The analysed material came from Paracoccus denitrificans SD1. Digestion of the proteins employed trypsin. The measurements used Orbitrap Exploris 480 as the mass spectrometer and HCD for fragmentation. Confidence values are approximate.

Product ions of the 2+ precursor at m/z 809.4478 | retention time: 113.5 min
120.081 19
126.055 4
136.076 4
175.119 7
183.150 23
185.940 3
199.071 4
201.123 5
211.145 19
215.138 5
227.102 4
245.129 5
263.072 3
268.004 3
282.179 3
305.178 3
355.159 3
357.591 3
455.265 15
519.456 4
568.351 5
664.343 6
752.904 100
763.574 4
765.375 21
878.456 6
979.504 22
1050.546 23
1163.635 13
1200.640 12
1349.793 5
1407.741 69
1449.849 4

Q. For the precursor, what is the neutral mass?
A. That works out to 1616.881 Da: (m/z − 1.00728) × 2.

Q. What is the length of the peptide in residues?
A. A total of 15 residues.

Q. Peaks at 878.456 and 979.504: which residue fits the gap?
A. The gap equals 101.048 and corresponds to threonine (T), which has a residue mass of 101.048.

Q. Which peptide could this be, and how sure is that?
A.
#1 IPPFIATLGMMVTAR, probability 99%

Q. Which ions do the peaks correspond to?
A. 120.081 is F immonium | 175.119 is y1 | 183.150 is a2 | 201.123 is int VT | 211.145 is b2 | 215.138 is int TL | 245.129 is int PF | 455.265 is b4 | 568.351 is b5 | 752.904 is y14^2 | 765.375 is y7 | 878.456 is y8 | 979.504 is y9 | 1050.546 is y10 | 1163.635 is y11 | 1407.741 is y13

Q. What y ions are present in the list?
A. y1, y7, y8, y9, y10, y11, y13 and y14.

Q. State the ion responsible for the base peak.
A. Peak m/z 752.904 -> y14^2: the last 14 residues (PPFIATLGMMVTAR), charge 2+.

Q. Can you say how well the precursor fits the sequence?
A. The error is +1.7 ppm relative to the theoretical m/z of 809.4464.